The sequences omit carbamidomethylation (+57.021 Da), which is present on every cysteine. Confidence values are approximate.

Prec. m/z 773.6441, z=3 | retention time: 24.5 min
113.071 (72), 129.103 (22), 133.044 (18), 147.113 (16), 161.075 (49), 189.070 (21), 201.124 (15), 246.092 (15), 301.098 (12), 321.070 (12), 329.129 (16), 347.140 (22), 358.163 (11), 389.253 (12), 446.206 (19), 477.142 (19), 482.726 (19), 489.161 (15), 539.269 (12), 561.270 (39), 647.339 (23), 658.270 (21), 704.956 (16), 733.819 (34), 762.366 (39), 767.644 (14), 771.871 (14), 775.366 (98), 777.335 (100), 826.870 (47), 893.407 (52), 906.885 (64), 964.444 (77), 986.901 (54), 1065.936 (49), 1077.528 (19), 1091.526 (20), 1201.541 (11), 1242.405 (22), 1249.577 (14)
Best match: GMGTCCVSGCGDIAMDEENKK
Probability correct: 0.99
Next best: nothing close
Modified residues: only the fixed ones | Elemental formula: C88H147N27O36S5 | Calculated monoisotopic mass: 2317.9106 Da | Mass error: -0.0 ppm | Backbone bonds with an ion: 15 of 20 | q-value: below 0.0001 | Order not shown by the fragments: G1-M2, G9-C10, G11-D12, N19-K20
Matched peaks:
147.113  y1
389.253  y3
647.339  y5
762.366  y6
893.407  y7
964.444  y8
482.726  y8 2+
1077.528  y9
539.269  y9 2+
1249.577  y11
733.819  y13 2+
777.335  y14 2+
826.870  y15 2+
906.885  y16 2+
986.901  y17 2+
1065.936  y19 2+
189.070  b2
246.092  b3
347.140  b4
1242.405  b12
129.103  y1-H2O
329.129  b4-H2O
489.161  b5-H2O
161.075  a2
767.644  precursor-H2O 3+
321.070  int CC
133.044  immonium C(cam)

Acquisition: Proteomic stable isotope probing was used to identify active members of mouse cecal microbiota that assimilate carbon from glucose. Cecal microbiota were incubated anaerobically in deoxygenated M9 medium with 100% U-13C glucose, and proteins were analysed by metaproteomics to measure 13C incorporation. Sample conditions: organism: mouse cecal microbiota; treatment: 100% U-13C glucose labelling; medium: deoxygenated M9 medium with 0.3 g/L sodium thioglycolate; setting: anaerobic incubation. Cleavage enzyme: trypsin. How were the spectra acquired? On Orbitrap Fusion Lumos, using HCD.